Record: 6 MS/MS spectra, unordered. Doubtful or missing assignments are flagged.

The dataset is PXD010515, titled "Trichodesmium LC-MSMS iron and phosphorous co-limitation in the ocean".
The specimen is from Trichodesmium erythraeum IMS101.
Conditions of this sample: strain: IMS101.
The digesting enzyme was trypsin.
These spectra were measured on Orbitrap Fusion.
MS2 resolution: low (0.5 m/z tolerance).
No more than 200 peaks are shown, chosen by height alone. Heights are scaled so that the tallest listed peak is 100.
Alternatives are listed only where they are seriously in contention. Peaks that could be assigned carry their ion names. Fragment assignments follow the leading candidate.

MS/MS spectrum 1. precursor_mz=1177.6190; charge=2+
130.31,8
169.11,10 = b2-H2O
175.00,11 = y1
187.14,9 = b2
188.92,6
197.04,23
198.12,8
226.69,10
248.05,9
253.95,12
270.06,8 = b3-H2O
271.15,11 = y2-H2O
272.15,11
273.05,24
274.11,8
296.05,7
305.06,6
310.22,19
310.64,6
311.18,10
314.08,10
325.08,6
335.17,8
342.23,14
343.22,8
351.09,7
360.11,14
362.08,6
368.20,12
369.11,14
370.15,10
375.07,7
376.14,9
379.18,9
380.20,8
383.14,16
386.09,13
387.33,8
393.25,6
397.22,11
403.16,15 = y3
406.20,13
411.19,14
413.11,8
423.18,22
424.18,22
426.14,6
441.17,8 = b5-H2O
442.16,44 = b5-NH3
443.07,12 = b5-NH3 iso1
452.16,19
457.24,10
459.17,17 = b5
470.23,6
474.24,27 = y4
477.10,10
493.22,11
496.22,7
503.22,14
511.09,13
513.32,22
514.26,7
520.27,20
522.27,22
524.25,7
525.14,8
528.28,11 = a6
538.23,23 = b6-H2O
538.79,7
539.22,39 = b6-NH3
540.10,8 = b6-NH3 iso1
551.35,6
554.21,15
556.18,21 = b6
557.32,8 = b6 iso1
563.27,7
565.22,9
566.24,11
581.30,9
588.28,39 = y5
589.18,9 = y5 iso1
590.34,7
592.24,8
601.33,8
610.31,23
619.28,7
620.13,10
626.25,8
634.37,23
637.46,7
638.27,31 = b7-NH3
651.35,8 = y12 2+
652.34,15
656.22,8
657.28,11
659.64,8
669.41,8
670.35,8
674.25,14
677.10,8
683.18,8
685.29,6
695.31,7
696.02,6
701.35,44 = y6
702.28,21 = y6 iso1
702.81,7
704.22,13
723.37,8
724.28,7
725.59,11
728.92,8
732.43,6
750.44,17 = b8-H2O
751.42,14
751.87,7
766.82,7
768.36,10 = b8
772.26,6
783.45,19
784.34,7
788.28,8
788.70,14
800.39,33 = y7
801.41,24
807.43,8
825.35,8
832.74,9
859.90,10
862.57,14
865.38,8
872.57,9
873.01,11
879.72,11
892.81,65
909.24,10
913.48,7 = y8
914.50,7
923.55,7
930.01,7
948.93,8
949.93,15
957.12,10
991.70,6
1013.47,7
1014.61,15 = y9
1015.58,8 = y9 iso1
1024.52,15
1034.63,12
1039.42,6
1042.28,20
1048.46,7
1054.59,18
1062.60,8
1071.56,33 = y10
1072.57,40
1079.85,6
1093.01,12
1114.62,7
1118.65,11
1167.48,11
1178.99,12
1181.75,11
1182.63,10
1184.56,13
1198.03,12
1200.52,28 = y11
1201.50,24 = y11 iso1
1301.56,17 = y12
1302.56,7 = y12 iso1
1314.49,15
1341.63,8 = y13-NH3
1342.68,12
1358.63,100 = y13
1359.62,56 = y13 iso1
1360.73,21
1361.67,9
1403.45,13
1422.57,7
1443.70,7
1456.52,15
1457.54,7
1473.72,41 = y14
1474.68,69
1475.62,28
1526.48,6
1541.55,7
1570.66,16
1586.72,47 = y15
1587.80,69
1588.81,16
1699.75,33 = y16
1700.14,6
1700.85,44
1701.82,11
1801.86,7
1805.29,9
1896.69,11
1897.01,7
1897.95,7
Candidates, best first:
1) VSTGNPVIIN(deam)GTEGTIVLNANNR | uncertain, 40%
2) another sequence or form | uncertain, 60%
Observed mass: 2353.223 Da

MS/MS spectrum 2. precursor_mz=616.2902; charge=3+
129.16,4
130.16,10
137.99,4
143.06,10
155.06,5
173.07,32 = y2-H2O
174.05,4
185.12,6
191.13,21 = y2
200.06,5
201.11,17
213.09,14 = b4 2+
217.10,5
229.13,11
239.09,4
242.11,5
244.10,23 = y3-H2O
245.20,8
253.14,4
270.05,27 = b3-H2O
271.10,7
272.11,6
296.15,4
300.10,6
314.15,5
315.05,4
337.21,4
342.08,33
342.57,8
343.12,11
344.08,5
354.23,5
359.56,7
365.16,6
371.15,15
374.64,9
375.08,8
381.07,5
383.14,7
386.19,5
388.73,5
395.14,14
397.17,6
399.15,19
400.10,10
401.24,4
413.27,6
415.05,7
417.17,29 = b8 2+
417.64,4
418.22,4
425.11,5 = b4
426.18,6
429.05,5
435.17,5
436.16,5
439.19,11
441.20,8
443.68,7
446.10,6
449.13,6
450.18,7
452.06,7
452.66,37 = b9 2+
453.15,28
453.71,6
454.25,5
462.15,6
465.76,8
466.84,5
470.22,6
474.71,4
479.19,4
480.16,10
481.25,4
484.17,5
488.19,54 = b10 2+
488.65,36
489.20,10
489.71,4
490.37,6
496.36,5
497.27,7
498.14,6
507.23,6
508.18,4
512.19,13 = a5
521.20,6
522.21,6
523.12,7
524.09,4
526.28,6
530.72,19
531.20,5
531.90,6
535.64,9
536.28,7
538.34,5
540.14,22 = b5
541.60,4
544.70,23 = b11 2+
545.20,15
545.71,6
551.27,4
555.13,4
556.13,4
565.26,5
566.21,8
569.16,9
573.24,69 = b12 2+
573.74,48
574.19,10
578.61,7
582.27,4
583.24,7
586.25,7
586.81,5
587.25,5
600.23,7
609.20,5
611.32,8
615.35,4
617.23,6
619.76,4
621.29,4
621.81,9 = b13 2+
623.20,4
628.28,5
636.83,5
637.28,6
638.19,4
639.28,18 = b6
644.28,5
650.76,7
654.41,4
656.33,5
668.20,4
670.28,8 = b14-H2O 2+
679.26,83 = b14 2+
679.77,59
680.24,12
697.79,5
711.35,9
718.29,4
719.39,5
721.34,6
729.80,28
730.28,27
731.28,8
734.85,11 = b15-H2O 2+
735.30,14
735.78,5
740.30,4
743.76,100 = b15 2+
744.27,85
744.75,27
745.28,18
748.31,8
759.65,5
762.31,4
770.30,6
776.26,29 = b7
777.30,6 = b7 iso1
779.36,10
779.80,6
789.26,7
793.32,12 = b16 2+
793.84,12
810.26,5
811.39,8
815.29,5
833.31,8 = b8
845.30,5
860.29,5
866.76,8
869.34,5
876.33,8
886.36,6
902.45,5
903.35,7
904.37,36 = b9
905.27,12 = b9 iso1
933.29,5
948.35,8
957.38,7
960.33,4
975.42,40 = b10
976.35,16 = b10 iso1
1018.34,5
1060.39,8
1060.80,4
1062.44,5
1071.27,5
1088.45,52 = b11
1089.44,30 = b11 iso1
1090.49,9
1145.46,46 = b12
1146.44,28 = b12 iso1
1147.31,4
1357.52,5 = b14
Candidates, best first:
1) ADTHDVHGAALGPDEVAAT | secure, 99%
Theoretical neutral mass: 1845.8493 Da
Observed mass: 1845.849 Da
Specificity: one end was not made by the enzyme

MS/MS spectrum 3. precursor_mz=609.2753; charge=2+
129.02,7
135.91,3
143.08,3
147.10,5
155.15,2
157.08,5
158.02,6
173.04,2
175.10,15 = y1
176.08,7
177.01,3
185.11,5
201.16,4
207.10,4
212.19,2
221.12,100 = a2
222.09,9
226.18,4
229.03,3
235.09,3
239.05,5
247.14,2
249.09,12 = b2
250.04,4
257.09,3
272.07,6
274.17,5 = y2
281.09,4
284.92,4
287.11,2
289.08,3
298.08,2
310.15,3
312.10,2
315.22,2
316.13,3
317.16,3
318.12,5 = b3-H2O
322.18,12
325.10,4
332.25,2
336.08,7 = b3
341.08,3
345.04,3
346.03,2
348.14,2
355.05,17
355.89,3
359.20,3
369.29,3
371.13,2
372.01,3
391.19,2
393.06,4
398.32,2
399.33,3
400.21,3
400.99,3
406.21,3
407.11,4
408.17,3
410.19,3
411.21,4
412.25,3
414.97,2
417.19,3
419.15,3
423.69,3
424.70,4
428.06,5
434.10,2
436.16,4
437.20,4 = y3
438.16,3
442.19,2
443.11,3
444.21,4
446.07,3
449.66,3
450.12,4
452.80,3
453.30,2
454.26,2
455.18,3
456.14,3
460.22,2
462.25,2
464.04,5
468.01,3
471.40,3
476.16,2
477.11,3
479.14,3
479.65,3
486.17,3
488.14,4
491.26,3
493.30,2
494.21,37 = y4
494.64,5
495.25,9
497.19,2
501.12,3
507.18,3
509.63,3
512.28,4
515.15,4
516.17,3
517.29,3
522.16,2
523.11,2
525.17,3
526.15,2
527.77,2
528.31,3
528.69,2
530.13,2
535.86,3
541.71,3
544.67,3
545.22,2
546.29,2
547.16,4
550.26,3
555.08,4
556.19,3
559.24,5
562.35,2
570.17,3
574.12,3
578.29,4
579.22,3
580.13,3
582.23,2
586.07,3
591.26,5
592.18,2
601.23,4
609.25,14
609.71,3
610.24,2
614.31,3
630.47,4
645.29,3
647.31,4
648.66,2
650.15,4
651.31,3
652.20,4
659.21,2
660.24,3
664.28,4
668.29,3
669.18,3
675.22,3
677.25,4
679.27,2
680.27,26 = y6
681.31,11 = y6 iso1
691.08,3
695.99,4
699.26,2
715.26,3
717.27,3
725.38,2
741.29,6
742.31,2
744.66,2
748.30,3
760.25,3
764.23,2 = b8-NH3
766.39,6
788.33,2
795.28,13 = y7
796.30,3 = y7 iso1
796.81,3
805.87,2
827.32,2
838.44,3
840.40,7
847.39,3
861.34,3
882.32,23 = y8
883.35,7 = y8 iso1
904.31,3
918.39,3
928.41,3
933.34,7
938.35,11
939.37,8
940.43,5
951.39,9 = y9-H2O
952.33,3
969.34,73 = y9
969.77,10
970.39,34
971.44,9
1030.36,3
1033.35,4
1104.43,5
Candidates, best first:
1) TFSSDAN(deam)GYVR | probable, 95%
Theoretical neutral mass: 1216.5360 Da
Observed mass: 1216.536 Da

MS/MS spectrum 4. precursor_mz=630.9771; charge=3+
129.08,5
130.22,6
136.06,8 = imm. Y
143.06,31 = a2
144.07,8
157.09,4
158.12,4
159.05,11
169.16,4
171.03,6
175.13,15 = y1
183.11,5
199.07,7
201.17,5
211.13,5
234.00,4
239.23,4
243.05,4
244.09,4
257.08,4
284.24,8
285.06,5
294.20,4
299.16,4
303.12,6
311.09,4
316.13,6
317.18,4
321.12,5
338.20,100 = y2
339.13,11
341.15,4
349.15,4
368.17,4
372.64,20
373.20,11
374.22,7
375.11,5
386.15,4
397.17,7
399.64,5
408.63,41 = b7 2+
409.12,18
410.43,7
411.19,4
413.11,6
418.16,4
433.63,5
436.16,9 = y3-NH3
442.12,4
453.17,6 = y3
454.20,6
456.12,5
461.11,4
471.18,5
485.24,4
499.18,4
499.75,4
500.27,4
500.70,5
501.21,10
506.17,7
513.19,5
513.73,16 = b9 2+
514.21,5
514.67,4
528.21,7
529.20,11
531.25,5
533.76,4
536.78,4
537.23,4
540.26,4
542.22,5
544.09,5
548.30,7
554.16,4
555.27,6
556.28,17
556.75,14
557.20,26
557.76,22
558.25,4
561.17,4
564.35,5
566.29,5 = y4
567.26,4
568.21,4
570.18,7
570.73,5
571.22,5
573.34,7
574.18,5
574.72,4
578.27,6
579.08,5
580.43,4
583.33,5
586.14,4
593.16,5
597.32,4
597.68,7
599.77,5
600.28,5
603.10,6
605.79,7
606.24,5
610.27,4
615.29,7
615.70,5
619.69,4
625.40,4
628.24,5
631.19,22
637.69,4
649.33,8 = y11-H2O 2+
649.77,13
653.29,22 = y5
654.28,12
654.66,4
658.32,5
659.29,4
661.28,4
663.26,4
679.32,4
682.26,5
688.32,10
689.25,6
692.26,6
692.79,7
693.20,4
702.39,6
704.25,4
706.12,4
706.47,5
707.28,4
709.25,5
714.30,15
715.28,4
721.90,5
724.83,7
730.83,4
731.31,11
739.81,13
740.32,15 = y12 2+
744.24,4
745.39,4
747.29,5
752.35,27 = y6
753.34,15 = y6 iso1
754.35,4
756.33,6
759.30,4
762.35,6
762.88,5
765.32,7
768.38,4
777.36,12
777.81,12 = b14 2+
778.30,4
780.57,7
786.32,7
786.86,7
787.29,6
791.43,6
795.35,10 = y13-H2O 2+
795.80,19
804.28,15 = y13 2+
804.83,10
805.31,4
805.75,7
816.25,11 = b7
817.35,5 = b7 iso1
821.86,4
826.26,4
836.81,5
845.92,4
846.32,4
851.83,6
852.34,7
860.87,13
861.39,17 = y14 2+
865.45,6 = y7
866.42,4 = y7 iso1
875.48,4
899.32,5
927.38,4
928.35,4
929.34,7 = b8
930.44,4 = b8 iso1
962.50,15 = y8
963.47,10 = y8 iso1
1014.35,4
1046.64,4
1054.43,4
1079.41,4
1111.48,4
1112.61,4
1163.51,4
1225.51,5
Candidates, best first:
1) GIIEYSDLPLVSIDYR plus a calcium ion in place of two protons (+37.947 Da), site not determined | probable, 90%
Observed mass: 1889.909 Da

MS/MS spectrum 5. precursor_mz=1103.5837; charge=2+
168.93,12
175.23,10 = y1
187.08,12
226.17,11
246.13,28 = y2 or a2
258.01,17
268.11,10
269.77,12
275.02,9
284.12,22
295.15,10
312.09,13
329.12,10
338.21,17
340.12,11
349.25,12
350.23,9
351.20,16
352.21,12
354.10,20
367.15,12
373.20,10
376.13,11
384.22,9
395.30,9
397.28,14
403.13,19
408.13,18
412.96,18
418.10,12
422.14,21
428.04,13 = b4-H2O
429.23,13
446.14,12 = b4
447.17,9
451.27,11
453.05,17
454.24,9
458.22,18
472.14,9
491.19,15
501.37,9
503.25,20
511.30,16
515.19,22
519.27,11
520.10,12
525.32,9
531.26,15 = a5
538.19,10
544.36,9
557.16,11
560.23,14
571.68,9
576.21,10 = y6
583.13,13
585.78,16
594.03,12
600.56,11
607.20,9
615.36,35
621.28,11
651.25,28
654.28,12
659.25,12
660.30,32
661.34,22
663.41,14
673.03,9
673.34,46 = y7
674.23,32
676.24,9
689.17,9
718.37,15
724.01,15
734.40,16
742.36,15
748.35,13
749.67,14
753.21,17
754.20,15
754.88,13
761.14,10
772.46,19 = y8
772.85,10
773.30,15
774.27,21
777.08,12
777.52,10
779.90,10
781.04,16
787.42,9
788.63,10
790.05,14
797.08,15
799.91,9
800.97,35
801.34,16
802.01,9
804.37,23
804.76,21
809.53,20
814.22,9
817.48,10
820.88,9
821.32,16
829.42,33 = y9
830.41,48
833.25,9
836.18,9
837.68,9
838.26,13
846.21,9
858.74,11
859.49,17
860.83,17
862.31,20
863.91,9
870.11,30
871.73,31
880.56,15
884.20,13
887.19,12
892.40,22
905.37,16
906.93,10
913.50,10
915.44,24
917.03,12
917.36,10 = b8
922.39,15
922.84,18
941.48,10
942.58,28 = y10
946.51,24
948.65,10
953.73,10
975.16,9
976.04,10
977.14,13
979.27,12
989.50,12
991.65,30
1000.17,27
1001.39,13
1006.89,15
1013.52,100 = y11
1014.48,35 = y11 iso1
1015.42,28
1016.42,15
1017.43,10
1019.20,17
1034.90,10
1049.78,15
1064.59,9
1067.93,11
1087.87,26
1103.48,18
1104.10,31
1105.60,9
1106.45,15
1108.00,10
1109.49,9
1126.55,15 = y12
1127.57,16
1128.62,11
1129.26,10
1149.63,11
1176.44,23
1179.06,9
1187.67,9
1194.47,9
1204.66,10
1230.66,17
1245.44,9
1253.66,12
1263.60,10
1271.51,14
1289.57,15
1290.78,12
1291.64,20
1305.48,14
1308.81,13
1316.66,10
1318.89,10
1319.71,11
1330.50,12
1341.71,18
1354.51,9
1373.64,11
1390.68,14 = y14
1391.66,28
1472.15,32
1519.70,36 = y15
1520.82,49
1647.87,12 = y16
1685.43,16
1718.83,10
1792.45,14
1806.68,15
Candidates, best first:
1) C(cam)LN(deam)GLKETYIALGVPATSAAR | probable, 85%
2) another sequence or form | outside chance, 15%
Theoretical neutral mass: 2205.1464 Da
Observed mass: 2205.153 Da

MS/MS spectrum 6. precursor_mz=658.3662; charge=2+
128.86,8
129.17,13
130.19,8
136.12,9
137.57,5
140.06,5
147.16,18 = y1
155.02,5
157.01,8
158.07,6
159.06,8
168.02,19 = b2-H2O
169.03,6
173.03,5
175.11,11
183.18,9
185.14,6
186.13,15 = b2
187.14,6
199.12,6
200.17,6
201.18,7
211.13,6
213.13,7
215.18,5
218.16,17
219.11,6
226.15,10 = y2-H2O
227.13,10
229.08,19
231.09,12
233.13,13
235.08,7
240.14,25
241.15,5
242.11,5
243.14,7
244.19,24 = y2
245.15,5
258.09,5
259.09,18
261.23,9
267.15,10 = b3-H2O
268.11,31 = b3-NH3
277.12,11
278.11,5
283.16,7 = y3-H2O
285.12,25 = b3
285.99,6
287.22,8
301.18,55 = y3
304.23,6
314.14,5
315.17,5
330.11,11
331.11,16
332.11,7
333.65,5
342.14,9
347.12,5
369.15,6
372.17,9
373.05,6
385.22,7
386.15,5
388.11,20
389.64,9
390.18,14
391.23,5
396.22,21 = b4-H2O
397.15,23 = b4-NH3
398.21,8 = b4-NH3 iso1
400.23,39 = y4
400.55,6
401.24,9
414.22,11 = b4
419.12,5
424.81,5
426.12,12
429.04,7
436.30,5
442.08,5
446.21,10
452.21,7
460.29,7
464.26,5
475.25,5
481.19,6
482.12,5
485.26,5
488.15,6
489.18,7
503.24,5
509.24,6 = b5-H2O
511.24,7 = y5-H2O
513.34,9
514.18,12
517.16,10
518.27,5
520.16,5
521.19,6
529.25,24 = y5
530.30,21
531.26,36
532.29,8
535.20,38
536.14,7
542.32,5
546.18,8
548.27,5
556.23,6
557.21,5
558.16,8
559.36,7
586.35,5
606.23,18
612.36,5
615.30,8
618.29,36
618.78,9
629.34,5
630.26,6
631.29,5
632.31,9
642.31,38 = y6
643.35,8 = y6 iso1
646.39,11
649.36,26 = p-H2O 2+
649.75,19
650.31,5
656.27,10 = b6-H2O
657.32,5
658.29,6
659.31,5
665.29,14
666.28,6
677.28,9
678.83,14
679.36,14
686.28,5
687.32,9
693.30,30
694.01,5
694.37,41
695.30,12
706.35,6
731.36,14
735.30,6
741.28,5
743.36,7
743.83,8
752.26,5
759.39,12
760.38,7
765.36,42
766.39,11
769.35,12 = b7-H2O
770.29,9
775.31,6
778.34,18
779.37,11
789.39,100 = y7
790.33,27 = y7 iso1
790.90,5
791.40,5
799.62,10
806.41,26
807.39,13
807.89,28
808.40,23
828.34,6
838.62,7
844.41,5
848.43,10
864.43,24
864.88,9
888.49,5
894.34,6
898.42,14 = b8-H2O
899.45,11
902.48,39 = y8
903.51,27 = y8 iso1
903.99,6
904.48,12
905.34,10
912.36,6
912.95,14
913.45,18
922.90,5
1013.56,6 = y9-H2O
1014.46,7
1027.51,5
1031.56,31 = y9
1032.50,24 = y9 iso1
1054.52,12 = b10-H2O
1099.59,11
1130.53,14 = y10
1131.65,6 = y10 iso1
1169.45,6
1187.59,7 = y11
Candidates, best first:
1) QGVEIFLEVGPK | secure, 99%
Theoretical neutral mass: 1314.7184 Da
Observed mass: 1314.718 Da